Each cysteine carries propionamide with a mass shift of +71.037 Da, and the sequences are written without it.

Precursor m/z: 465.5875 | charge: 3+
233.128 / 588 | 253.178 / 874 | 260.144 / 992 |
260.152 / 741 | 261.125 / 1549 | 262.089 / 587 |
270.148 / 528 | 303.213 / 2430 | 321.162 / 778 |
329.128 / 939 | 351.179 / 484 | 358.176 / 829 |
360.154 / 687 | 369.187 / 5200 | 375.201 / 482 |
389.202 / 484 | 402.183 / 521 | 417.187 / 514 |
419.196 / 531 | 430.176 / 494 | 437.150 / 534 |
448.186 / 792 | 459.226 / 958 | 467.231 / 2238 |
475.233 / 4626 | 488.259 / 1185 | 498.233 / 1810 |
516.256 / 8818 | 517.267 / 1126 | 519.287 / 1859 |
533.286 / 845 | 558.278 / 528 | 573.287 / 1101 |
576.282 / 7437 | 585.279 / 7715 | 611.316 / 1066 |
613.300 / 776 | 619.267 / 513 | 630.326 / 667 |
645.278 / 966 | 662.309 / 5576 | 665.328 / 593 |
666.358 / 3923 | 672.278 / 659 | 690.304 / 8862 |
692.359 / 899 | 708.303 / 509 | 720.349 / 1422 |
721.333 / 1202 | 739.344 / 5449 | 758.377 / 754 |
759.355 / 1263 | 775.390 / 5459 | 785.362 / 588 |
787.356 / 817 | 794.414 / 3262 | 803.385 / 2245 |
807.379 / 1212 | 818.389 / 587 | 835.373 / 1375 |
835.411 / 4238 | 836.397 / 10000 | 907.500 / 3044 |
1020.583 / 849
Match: SCLLLQFTDKR - 90%
PTMs: only the fixed ones | Chemical formula: C61H103N17O18S | Error: +1.4 ppm | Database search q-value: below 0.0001
Peak assignments: {"y4++": 260.15, "b2": 262.09, "y2": 303.21, "y6-NH3++": 389.20, "b4": 488.26, "y4": 519.29, "y5": 666.36, "y6": 794.41, "y7": 907.50, "y8": 1020.58}

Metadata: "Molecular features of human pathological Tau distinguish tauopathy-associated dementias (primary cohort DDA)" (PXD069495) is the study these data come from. Origin (species): Homo sapiens. The sample: material: cerebral cortex; clinical group: Alzheimer disease; extract: sarkosyl-insoluble fraction. Proteins were proteolysed with trypsin. MS instrument: timsTOF Pro.